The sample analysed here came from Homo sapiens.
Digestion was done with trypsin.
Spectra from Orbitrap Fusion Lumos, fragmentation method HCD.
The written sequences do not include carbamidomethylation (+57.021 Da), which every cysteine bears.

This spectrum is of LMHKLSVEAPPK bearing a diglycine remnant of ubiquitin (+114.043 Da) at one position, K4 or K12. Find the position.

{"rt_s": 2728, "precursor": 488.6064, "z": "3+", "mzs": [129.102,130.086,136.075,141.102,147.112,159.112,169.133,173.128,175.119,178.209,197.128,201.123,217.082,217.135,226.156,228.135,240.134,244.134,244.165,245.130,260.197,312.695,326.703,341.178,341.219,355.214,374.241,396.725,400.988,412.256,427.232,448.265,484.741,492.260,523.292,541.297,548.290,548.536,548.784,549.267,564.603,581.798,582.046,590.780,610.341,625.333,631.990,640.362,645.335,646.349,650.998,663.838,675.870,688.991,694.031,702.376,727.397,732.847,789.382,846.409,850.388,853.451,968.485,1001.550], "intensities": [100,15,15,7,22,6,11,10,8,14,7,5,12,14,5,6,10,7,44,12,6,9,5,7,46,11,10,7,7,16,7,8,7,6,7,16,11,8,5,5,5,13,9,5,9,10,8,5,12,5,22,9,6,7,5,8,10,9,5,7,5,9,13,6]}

site: K4 | peptide: LMHK[GG]LSVEAPPK. On the basis of y1 at 147.112, y2 at 244.165 and y3 at 341.219, the site that fits is K4, not K12.

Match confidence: very strong
Labelled peaks: 129.102 [y1-H2O], 341.219 [y3], 244.165 [y2], 147.112 [y1], 412.256 [y4], 541.297 [y5], 130.086 [y1-NH3], 217.135 [a2], 245.130 [b2], 727.397 [y7], 610.341 [y10++], 523.292 [y5-H2O], 675.870 [y11++], 640.362 [y6], 226.156 [y2-H2O]